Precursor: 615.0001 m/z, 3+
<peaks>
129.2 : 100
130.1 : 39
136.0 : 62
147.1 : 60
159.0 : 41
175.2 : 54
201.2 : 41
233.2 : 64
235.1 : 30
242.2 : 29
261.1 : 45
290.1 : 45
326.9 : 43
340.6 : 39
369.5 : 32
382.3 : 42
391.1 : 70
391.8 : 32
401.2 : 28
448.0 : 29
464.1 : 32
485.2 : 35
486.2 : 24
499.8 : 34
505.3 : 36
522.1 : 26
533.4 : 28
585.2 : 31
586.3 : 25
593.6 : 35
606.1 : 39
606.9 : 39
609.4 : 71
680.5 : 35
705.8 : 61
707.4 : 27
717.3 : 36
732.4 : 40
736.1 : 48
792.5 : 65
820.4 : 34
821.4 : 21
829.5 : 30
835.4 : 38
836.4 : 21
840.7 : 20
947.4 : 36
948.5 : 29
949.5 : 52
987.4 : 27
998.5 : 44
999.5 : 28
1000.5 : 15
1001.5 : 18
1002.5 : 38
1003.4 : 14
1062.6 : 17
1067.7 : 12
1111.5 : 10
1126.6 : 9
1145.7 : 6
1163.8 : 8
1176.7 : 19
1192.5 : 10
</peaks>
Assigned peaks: y1 (147.1), b2 (201.2), b6²⁺ (340.6), b7²⁺ (391.1), b8²⁺ (448.0), b10²⁺ (533.4), y6 (707.4), y8 (835.4), y8 13C (836.4), y9 (949.5), y10 (1062.6), y11-H2O (1145.7), y11 (1163.8)
First choice: LSRDHATLNGALQFATK - 99%
Precursor mass error: +2.0 ppm
Bonds covered: 8 of 16
From protein: DDB1- and CUL4-associated factor 16 (DCAF16, Q9NXF7)
Residues: 134-150
Measured neutral mass: 1841.978 Da
Order taken from the database: L1-S2, R3-A6, L12-T16

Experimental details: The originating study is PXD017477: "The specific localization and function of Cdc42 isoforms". The sample was taken from Homo sapiens. Conditions of this sample: strain: HEK; material: cell lysate; extract: GFP-Trap immunoprecipitation, on-bead trypsin/LysC digest; time: 2 days after transfection. Protein cleavage by trypsin. The instrument in this experiment was Orbitrap Fusion; ions were fragmented by HCD. Fragment m/z values are accurate only to about 0.5.